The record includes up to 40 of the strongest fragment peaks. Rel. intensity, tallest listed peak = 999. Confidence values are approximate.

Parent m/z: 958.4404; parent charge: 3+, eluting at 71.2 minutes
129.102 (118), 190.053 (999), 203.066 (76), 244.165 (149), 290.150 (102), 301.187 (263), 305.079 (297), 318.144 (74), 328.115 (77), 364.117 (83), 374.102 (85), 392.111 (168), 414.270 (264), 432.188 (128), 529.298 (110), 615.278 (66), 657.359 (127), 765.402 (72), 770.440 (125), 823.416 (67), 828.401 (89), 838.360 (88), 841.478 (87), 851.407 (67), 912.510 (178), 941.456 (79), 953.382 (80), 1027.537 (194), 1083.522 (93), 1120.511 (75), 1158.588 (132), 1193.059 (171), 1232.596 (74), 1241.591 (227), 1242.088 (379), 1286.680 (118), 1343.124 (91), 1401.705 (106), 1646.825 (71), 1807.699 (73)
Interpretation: [+42.0106]-M[+15.9949]DSPGYNC[+57.0215]FVDKDKMDAAIQDLGPK (90%)
PTMs: acetylation on the N-terminus, oxidation on M1 and carbamidomethylation on C8 | Theoretical neutral mass: 2872.2718 Da | Error: +9.6 ppm | Matched intensity: 81% | Protein: TBC1 domain family member 24 (TBC1D24, Q9ULP9) | Residues: 1-25 | Organism: Homo sapiens | Observed mass: 2872.299 Da | Residues whose order the peaks leave open: G5-D11, P24-K25
Fragment matches: 129.102 y1-H2O, 190.053 b1, 203.066 int DS, 244.165 y2, 301.187 y3, 305.079 b2, 318.144 int PGY, 328.115 b3-CH4SO, 364.117 a3, 374.102 b3-H2O, 392.111 b3, 414.270 y4, 432.188 int PGYN, 529.298 y5, 657.359 y6, 765.402 y14^2, 770.440 y7, 841.478 y8, 912.510 y9, 1027.537 y10, 1158.588 y11, 1193.059 y21^2, 1241.591 y22^2, 1242.088 y22^2 isotope, 1286.680 y12, 1401.705 y13

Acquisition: Organism: Homo sapiens. Sample details: clinical group: histologically normal; time: adult; material: pancreas; extract: basic reversed-phase peptide fractionation; method: basic reversed-phase fractionation, LTQ Orbitrap Elite; fraction: 12. Peptides were produced with trypsin as the protease. Note that fragmentation was by HCD.